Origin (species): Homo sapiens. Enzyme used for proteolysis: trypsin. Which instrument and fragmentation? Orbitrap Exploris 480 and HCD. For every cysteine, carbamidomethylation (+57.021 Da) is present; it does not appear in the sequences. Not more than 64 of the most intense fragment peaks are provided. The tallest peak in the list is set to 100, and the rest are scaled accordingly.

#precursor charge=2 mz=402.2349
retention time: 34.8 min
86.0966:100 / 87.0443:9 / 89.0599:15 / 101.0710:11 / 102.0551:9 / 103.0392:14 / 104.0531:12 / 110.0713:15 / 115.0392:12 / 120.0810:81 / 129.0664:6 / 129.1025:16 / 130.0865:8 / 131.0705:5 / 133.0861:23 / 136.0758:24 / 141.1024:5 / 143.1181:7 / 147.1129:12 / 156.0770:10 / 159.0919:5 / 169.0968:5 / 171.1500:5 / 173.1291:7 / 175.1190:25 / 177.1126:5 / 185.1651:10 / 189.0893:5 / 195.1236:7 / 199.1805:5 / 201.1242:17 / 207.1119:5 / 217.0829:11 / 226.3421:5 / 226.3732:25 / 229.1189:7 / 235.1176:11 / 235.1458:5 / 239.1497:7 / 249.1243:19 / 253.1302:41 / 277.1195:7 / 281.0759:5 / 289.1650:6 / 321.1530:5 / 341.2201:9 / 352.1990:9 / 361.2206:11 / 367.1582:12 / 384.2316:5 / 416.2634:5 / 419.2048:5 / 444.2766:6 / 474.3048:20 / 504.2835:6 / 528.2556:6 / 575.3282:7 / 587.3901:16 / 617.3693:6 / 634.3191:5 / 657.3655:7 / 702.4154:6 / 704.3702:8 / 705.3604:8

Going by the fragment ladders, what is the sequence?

The precursor ion (m/z 402.2349, charge 2+) has a neutral mass of 802.455 Da.

From a start of water plus a proton (19.018), the y ions read from the C-terminal end:
y1 175.1190: +156.1012 = R
y3 361.2206: +186.1016 = perhaps S + V (order unknown)
y4 474.3048: +113.0842 = L/I
y5 587.3901: +113.0853 = L/I
y6 702.4154: +115.0253 = D
How far from the last y ion to MH+? 101.05 = T

From these steps alone: TDLL[gap 186.1016]R. L stands for leucine or isoleucine, which have the same mass.

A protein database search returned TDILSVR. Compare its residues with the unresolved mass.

186.1016: SV, 186.100 by calculation
Calculated mass 802.455 Da; observed 802.455 Da.

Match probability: 0.99
Interpreted peaks: 86.0966 -> immonium L/I | 175.1190 -> y1 | 189.0893 -> a2 | 217.0829 -> b2 | 361.2206 -> y3 | 474.3048 -> y4 | 587.3901 -> y5 | 702.4154 -> y6